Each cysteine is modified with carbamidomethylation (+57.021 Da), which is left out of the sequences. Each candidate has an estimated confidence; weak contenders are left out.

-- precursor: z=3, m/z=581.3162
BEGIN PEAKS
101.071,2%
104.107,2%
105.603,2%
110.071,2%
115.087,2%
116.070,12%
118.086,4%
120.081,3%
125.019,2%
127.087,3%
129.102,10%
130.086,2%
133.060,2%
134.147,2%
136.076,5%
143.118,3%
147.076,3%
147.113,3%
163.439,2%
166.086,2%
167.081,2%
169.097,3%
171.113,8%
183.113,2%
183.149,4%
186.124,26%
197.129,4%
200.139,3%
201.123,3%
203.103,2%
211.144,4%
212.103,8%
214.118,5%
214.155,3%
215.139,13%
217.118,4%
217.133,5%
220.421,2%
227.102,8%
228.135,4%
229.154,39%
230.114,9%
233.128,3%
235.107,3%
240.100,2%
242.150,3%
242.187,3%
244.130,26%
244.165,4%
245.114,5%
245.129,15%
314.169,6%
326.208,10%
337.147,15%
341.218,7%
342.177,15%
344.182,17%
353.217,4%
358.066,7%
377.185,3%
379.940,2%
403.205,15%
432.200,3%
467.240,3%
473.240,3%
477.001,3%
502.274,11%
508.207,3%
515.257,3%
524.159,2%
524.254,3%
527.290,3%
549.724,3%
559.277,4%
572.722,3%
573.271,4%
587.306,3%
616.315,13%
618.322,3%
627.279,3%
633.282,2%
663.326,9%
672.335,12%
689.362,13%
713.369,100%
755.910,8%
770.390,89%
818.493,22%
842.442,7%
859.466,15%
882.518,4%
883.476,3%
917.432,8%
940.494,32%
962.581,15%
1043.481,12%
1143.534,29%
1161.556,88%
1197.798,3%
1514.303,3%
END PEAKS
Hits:
  NVQIYAIGLGPNVNNR (99%)
PTMs: none; Elemental formula: C76H124N24O23; Bonds covered: 11 of 15; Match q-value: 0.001; Protein: Uncharacterized protein (A0A913YK56); Taxon: Exaiptasia diaphana; Precursor neutral mass: 1740.927 Da; Residues whose order the peaks leave open: N1-V2, I4-Y5, N14-R16
Peaks accounted for: 101.071 immonium Q | 136.076 immonium Y | 186.124 a2 | 214.118 b2 | 228.135 internal GLG | 242.150 internal AIG | 341.218 internal VQI | 342.177 b3 | 377.185 y7-NH3²⁺ | 403.205 y3 | 502.274 y4 | 527.290 y10²⁺ | 616.315 y5 | 618.322 b5 | 672.335 b6-NH3 | 689.362 b6 | 713.369 y6 | 770.390 y7 | 842.442 b8-NH3 | 859.466 b8 | 883.476 y8 | 940.494 y9

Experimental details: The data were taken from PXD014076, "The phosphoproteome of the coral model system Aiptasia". The sample originates from Exaiptasia diaphana. The sample: material: whole anemones; extract: TiO2 phosphopeptide enrichment after high pH fractionation. Cleavage enzyme: trypsin. Fragment m/z values are singly charged equivalents where a charge could be assigned, and as recorded otherwise.